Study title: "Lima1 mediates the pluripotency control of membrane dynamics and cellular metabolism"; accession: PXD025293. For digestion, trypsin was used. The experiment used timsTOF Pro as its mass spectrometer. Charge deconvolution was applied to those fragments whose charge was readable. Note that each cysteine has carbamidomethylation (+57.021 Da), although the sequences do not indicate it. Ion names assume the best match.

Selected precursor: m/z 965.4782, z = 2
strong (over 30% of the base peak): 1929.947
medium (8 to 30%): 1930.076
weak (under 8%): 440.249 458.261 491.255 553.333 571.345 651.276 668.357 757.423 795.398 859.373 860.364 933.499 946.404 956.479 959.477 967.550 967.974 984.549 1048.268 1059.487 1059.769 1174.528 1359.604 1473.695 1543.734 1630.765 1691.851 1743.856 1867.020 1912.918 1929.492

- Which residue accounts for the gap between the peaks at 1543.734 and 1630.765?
  They sit 87.031 apart, and that matches serine (S) (residue mass 87.032).

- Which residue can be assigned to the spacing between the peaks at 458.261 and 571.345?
  Delta = 113.084; match: leucine or isoleucine (L/I) (residue mass 113.084).

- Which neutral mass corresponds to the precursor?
  A neutral mass of 1928.942 Da follows from (m/z − 1.00728) × 2.

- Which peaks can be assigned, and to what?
  b5-H2O: 440.249
b5: 458.261
b6-H2O: 553.333
b6: 571.345
y5: 651.276
b7: 757.423
y7: 859.373
y8: 946.404
precursor-H2O++: 956.479
b9: 984.549
y9: 1059.487
y11: 1359.604
y13: 1543.734
y14: 1630.765
y15: 1743.856
precursor: 1929.947

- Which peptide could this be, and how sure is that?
  SVLSALWNLSAHCTENK 99%

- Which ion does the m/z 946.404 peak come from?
  You are looking at y8 at m/z 946.404, which corresponds to the last 8 residues (SAHCTENK), charge 1+.

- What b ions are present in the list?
  b5, b6, b7 and b9.

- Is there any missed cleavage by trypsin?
  Missed cleavages: none.

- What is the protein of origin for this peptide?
  Adenomatous polyposis coli protein (Apc, Q61315), residues 585 to 601.